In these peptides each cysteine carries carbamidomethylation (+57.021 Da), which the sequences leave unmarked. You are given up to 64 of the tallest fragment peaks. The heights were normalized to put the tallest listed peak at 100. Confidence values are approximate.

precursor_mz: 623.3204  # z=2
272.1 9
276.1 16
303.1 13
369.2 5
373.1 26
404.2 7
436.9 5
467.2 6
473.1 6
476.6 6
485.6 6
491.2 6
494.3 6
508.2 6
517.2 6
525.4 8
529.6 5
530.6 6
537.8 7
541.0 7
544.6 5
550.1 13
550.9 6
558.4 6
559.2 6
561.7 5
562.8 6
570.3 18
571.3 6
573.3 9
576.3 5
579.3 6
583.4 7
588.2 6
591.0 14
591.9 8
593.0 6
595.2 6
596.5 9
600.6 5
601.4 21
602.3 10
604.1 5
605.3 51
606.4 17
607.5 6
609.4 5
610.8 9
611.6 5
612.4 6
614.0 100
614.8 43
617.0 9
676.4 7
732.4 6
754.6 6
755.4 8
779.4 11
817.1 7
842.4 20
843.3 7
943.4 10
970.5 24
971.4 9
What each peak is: 303.1 y_2; 570.3 y_5; 842.4 y_8; 970.5 y_9; 276.1 b_2; 404.2 b_3; 491.2 b_4; 943.4 b_9; 755.4 y_7 or b_7-H2O; 614.0 prec-H2O 2+; 571.3 y_5 M+1; 843.3 y_8 M+1; 971.4 y_9 M+1
Likeliest peptide: FQQSQGPAVQR [0.99]
Formula: C53H84N18O17
Share of listed intensity explained: 34%
Peptide ends: one end was not made by the enzyme
Order not fixed by the main ion series: F1-Q2, Q5-G6, P7-V9, Q10-R11

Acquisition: Sample details: run type: standard; material: synthetic tryptic peptide pool. These are CID spectra acquired on Orbitrap Fusion ETD. Fragment m/z values are accurate only to about 0.5. The peptides are synthetic standards.